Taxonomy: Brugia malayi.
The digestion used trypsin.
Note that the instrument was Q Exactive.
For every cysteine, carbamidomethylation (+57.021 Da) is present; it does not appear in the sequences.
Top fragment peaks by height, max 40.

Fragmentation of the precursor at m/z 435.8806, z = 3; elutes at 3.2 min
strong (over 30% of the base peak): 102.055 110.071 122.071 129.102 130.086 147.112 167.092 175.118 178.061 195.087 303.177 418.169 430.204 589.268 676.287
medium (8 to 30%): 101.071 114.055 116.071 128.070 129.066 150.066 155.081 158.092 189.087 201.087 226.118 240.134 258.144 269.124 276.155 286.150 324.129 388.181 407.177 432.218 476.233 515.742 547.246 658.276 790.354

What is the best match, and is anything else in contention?
KGSDKGGAEAEEK (prob. 99%)

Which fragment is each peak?
129.102 y1-18, 430.204 p-17^3+, 102.055 immonium E, 130.086 y1-17, 147.112 y1, 589.268 y12^2+, 258.144 y2-18, 276.155 y2, 388.181 b4, 790.354 y8, 476.233 y4, 515.742 b11^2+

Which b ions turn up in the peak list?
b4 and b11.

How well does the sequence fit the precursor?
With a calculated m/z of 435.8809, the error comes to -0.7 ppm.

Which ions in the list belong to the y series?
y1, y2, y4, y8 and y12.